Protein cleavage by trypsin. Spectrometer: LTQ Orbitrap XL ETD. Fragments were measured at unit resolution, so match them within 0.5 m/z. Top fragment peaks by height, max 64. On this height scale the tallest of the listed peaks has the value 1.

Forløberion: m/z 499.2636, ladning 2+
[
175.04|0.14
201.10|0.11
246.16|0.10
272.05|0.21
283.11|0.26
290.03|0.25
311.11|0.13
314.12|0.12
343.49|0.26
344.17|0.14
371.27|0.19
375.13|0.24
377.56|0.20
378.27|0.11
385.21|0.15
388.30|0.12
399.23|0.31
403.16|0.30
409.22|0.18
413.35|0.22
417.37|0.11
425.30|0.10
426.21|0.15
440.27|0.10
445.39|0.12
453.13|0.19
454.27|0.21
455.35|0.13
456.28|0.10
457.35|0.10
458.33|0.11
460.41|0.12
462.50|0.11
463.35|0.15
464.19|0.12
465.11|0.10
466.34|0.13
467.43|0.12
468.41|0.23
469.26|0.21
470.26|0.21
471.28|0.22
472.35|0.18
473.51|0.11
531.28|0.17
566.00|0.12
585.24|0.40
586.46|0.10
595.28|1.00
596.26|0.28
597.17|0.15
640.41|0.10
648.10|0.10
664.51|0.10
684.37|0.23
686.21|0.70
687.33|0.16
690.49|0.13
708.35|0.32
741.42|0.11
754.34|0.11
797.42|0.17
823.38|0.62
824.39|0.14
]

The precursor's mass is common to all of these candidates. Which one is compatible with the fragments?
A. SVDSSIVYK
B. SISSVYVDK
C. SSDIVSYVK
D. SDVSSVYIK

C, SSDIVSYVK.

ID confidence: 0.99
Ions assigned:
m/z 175.04: b2
m/z 246.16: y2
m/z 272.05: b3-H2O
m/z 290.03: b3
m/z 403.16: b4
m/z 409.22: y3
m/z 595.28: y5
m/z 596.26: y5 M+1
m/z 708.35: y6
m/z 823.38: y7
m/z 824.39: y7 M+1